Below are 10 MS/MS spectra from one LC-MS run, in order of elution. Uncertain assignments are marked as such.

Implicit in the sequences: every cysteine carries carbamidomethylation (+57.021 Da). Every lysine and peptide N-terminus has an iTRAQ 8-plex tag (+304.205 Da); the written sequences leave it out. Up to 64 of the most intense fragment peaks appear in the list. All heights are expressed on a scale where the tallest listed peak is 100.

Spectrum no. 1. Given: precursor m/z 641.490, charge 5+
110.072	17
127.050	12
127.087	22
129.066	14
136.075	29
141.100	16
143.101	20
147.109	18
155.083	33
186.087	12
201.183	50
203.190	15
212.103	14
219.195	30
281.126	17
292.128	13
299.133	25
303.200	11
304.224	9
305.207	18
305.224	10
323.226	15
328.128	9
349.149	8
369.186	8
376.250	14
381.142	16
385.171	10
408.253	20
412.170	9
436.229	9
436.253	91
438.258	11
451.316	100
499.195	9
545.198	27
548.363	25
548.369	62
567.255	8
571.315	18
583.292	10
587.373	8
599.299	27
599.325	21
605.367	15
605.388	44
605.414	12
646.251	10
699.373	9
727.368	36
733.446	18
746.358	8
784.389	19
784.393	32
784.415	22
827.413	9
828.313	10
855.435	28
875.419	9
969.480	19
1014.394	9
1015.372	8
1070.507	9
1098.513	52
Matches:
* MYQGAGGEPGGSMDEDGPAAGSGSGAGPK 0.90
Cleavages seen: 11 of 28
Species: Arachis hypogaea
Residues the ladder does not order: P9-S24, G25-A26
Peak assignments: 451.316 [y1], 548.369 [y2], 605.388 [y3], 303.200 [y3^2+], 733.446 [y5], 436.253 [b1], 599.325 [b2], 727.368 [b3], 784.393 [b4], 855.435 [b5], 969.480 [b7], 1098.513 [b8], 408.253 [a1], 571.315 [a2], 699.373 [a3], 127.087 [int PG-CO], 129.066 [int GA], 155.083 [int PG], 186.087 [int QG], 212.103 [int PGG], 292.128 [int YQ], 299.133 [int PGGS], 349.149 [int YQG], 545.198 [int PGGSMD], 136.075 [Y immonium]

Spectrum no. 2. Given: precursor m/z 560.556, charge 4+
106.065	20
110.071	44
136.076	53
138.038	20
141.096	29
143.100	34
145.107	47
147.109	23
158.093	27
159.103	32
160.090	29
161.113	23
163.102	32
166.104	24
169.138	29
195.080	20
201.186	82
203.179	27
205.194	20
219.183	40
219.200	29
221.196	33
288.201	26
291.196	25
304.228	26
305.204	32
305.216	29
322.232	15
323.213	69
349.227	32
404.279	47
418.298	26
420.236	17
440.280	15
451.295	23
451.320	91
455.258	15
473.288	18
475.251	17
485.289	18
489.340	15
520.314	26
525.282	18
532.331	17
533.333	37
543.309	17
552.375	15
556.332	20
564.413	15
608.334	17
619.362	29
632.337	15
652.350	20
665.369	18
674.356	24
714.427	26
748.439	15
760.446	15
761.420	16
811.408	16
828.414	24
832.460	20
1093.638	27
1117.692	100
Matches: unidentified

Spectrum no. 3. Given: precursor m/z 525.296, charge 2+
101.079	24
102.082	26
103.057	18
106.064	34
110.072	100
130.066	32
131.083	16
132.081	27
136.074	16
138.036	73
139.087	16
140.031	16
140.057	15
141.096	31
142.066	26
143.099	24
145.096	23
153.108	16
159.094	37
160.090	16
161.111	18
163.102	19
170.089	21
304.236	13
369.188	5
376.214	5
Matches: none found

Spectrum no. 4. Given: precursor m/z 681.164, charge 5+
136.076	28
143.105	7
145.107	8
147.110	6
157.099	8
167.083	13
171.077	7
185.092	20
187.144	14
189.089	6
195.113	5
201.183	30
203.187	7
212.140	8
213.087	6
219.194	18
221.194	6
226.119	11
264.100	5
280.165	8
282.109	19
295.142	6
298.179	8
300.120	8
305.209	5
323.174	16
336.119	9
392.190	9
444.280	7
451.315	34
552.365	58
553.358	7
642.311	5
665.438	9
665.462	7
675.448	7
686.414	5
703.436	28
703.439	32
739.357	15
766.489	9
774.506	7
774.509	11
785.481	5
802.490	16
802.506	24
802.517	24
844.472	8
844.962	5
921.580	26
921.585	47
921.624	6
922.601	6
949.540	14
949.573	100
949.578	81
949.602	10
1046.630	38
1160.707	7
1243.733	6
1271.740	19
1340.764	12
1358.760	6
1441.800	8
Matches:
* RLEVFPPQSTLDPSIYGDQTSTITK 0.90
Cleavages seen: 11 of 24
Residues the ladder does not order: R1-E3, P7-Q8, T10-D12, P13-S21
Peak assignments: 451.315 [y1], 552.365 [y2], 665.462 [y3], 766.489 [y4], 703.439 [b3], 802.506 [b4], 949.578 [b5], 1046.630 [b6], 1271.740 [b8], 1358.760 [b9], 844.472 [b12^2+], 686.414 [b3-NH3], 785.481 [b4-NH3], 1340.764 [b9-H2O], 1441.800 [b10-H2O], 675.448 [a3], 774.509 [a4], 921.580 [a5], 282.109 [int DPS-H2O], 300.120 [int DPS], 323.174 [int PPQ], 336.119 [int YGD], 642.311 [int PQSTLD], 136.076 [Y immonium]

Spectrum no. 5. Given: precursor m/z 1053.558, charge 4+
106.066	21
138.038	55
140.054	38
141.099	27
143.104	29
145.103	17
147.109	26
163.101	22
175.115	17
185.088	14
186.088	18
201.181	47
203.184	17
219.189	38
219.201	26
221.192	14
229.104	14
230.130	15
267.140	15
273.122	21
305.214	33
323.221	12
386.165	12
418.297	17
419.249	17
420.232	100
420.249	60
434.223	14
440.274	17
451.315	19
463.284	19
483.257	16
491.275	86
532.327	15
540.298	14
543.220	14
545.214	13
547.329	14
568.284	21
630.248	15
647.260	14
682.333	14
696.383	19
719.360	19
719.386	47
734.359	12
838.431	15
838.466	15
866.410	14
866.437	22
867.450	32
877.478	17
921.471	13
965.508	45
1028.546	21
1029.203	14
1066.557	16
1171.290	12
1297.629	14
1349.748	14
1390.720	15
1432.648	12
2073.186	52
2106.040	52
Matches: no peptide assigned

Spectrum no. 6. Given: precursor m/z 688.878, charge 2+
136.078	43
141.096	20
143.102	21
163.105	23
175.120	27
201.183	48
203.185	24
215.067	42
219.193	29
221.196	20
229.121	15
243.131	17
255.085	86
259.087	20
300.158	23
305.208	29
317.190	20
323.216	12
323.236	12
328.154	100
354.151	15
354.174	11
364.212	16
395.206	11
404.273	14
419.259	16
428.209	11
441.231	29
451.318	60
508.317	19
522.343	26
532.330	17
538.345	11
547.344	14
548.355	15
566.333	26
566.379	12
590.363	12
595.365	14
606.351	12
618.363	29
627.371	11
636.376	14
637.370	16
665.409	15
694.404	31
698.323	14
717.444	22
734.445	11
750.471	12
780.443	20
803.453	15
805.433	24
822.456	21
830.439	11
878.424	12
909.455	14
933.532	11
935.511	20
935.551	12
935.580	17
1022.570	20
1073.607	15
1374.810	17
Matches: unassigned

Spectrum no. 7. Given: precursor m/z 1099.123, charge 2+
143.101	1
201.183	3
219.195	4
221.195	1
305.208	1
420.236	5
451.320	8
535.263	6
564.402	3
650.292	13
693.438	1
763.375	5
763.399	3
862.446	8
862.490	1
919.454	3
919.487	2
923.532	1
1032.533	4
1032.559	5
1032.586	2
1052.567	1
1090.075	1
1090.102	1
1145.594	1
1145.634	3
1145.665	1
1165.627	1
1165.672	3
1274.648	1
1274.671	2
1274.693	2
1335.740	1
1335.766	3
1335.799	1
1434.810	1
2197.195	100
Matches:
* DDDIVGILETEEIK 0.99
Cleavages seen: 12 of 13
Residues the ladder does not order: T10-E11
Peak assignments: 451.320 [y1], 564.402 [y2], 693.438 [y3], 923.532 [y5], 1052.567 [y6], 1165.672 [y7], 1335.766 [y9], 1434.810 [y10], 420.236 [b1], 535.263 [b2], 650.292 [b3], 763.375 [b4], 862.446 [b5], 919.454 [b6], 1032.559 [b7], 1145.634 [b8], 1274.671 [b9], 1090.102 [precursor-H2O^2+], 2197.195 [precursor]

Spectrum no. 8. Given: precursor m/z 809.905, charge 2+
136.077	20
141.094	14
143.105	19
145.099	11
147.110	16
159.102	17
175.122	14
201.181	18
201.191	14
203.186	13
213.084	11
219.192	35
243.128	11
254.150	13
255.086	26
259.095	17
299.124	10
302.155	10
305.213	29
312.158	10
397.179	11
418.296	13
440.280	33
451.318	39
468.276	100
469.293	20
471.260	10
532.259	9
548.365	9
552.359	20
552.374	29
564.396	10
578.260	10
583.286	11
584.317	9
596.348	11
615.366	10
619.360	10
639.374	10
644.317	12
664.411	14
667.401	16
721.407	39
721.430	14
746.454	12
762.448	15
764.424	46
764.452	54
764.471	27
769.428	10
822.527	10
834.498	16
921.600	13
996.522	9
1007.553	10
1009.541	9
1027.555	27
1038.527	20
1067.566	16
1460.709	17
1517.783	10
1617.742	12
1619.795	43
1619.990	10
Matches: unidentified

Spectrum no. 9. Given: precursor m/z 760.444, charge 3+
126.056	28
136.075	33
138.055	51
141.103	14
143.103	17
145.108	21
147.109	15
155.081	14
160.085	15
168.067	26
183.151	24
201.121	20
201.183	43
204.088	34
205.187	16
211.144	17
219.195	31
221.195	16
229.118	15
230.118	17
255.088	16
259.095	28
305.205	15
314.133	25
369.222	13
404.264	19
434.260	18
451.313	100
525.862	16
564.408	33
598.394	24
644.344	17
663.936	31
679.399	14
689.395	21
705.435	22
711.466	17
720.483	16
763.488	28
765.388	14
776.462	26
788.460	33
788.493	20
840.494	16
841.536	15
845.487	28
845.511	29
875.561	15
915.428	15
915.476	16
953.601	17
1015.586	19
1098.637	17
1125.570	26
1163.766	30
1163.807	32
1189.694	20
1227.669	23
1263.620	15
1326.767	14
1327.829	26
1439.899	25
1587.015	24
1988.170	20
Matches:
* VVEGVGPGVEVIELFK 0.99
Cleavages seen: 8 of 15
Residues the ladder does not order: V1-V5, P7-V9, I12-E13
Peak assignments: 451.313 [y1], 598.394 [y2], 711.466 [y3], 953.601 [y5], 788.493 [b5], 845.511 [b6], 1098.637 [b9], 1227.669 [b10], 1326.767 [b11]

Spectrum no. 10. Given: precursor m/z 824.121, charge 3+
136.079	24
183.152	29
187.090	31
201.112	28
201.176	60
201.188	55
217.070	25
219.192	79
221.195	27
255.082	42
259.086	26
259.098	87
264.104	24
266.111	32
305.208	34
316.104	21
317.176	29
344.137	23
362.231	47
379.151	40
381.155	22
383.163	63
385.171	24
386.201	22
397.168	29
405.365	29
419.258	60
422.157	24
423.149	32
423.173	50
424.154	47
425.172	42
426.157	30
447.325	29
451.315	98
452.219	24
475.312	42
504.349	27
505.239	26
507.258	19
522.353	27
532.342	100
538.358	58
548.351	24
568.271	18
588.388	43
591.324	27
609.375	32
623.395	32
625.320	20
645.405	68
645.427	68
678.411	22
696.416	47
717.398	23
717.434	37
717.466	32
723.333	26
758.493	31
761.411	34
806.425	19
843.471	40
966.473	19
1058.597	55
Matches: no reliable match

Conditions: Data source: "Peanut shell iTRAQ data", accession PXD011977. The specimen is from Arachis hypogaea. Sample details: run type: fraction series; material: shell; extract: high-pH reversed-phase peptide fraction; itraq channels: mixed treatment conditions. Digested with trypsin. MS instrument: TripleTOF 5600.